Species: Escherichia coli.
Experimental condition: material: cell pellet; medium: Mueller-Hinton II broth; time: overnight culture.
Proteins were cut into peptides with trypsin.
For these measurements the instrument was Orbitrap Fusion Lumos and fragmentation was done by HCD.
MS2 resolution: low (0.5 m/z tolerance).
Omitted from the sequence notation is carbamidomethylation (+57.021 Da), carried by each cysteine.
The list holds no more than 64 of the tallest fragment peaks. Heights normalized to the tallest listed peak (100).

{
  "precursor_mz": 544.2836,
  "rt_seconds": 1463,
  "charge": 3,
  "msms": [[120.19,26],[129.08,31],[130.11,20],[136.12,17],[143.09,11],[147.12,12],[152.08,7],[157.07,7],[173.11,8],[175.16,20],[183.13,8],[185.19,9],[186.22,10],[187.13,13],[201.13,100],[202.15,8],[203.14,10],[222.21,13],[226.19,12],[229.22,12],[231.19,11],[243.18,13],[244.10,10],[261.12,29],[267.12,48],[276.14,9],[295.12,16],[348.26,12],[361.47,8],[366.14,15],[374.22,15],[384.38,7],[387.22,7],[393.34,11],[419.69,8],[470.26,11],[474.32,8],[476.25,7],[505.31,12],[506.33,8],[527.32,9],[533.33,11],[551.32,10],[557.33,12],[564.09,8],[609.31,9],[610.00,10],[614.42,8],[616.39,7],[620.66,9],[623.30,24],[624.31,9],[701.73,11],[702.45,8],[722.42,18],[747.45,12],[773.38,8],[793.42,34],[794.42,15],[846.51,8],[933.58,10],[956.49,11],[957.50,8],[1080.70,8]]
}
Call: DIGKHFSVNQMINK (confidence 0.99)
Molecular formula: C71H115N21O21S; Monoisotopic mass: 1629.8297 Da; Intensity explained: 46%; Protein: Tyrosine--tRNA ligase (tyrS, P0AGK0); Protein positions: 141-154; Species: Escherichia coli; Neutral mass: 1629.829 Da; Residues whose order the peaks leave open: D1-I2, G3-K4, N9-Q10
Marked peaks:
a2 201.13
b5-H2O++ 267.12
y1-H2O 129.08
y2 261.12
imm F 120.19
y3 374.22
y2-H2O 243.18
y4 505.31
b2 229.22
y1 147.12
y6 747.45
b7++ 393.34
b5-H2O 533.33
b5 551.32
y8 933.58
y10++ 609.31
b5++ 276.14
y7 846.51
b10++ 564.09
y9 1080.70
b7-H2O++ 384.38
y5-NH3 616.39